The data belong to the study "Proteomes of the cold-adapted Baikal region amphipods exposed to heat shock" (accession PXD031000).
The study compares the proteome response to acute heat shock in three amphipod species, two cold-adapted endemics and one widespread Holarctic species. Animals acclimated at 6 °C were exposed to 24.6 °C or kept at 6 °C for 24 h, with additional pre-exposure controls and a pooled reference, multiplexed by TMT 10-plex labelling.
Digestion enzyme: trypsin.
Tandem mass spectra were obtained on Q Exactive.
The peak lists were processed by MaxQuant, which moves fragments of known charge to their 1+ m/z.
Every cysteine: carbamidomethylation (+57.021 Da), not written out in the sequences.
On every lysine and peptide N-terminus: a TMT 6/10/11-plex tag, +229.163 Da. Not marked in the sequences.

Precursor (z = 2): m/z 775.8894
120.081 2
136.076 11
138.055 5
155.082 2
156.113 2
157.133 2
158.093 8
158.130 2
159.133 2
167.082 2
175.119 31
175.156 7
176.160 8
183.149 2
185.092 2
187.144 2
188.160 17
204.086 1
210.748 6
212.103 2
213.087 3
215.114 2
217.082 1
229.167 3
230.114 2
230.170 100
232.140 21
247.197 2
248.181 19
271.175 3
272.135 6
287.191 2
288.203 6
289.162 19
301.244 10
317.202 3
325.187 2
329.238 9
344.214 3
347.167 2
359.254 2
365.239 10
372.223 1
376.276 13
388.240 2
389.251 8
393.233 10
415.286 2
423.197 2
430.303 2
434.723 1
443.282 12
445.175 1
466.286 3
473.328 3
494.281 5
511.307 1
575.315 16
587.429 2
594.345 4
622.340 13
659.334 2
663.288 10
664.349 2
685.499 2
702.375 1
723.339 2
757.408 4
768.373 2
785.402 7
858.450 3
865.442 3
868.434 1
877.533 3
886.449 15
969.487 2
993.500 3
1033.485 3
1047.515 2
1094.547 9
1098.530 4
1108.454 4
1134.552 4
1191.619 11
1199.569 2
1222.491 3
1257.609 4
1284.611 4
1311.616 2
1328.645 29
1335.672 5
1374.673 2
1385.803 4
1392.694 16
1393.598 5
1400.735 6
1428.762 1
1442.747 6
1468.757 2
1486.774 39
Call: YTQYTM[Oxidation]ETLR
Chance of being right: 99%
Monoisotopic mass: 1549.7649 Da
Matched intensity: 40%
Bond coverage: 9 of 9
Observed mass: 1549.764 Da
Stretches of unproven order: none
Ions assigned:
230.170 → cleaved tag
175.119 → y1
886.449 → b5
622.340 → b3
136.076 → imm(Y)
393.233 → b1
365.239 → a1
1094.547 → y9-64
158.093 → y1-17
389.251 → y3
785.402 → b4
288.203 → y2
494.281 → b2
757.408 → a4
1098.530 → b7-64
594.345 → a3
1033.485 → b6
993.500 → y8-64
466.286 → a2
858.450 → a5
865.442 → y7-64
271.175 → y2-17
969.487 → b6-64
768.373 → b4-17
372.223 → y3-17
702.375 → y6-64
868.434 → b5-18